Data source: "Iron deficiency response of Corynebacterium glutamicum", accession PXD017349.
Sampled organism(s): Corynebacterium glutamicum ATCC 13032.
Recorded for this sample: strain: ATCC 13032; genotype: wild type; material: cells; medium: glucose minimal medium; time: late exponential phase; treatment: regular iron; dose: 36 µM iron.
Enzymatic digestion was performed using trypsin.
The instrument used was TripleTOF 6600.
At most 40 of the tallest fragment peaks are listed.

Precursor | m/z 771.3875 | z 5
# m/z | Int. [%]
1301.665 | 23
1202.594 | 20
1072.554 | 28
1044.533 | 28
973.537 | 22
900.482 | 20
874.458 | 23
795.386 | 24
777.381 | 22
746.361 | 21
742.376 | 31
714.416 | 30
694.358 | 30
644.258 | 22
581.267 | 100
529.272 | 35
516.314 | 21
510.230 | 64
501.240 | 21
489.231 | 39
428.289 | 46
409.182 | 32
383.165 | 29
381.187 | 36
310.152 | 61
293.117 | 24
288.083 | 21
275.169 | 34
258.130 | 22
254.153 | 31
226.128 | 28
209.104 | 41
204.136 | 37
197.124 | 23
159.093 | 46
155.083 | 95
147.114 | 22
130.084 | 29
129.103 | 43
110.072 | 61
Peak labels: 147.114 = y1 | 204.136 = y2 | 275.169 = y3 | 516.314 = y6 | 746.361 = y8 | 874.458 = y9 | 973.537 = y10 | 310.152 = b3 | 381.187 = b4 | 510.230 = b5 | 581.267 = b6 | 694.358 = b7 | 795.386 = b8 | 129.103 = y1-H2O | 900.482 = y17-NH3++ | 155.083 = b2-H2O | 777.381 = b8-H2O | 209.104 = int AH | 288.083 = int DDG | 409.182 = int AHAE | 110.072 = imm(H) | 159.093 = imm(W)
Call: TAHAEAITPGASSEDIDAAIDRFGPTWVVKDDGLAAGK - 0.90
Error: +1.2 ppm | Explained intensity: 63% | Backbone bonds with an ion: 13 of 37 | Source protein: Phosphoribosylamine--glycine ligase (purD, Q8NMH3) | Protein positions: 118-155 | Order not fixed by the main ion series: T1-H3, P9-V28, G33-A35